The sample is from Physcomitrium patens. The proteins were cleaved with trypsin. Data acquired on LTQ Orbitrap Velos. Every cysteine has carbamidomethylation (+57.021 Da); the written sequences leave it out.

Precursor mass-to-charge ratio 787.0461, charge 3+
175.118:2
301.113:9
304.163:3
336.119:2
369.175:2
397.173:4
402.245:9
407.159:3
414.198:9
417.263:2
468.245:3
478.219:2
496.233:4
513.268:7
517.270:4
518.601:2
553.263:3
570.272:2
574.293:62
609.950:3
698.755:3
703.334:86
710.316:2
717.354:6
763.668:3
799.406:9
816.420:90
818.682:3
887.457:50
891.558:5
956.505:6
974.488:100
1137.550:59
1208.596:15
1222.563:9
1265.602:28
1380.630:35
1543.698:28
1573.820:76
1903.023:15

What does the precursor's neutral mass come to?
2358.116 Da, found by subtracting 1.00728 from the m/z and multiplying the difference by 3.

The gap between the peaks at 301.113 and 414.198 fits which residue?
The gap comes to 113.085. The residue that fits is leucine or isoleucine (L/I), residue mass 113.084.

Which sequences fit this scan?
NGELVGFVYDGAYSALEGDNLR [0.99]

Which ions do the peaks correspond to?
974.488 is y_9, 816.420 is b_8, 703.334 is y_6, 574.293 is y_5, 1137.550 is y_10, 887.457 is y_8, 1380.630 is y_13, 1543.698 is b_15, 1265.602 is y_12, 1208.596 is y_11, 414.198 is b_4, 1222.563 is b_12, 402.245 is y_3, 301.113 is b_3, 799.406 is b_8-NH3, 513.268 is b_5, 717.354 is b_7, 496.233 is b_5-NH3, 397.173 is b_4-NH3, 517.270 is y_4, 553.263 is b_6-NH3, 304.163 is int(VGF), 336.119 is int(YDG), 175.118 is y_1

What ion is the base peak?
m/z 974.488 is due to y_9, that is, the last 9 residues (SALEGDNLR), charge 1+.

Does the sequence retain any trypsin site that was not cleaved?
The peptide contains none.

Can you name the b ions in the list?
b3, b4, b5, b7, b8, b12 and b15.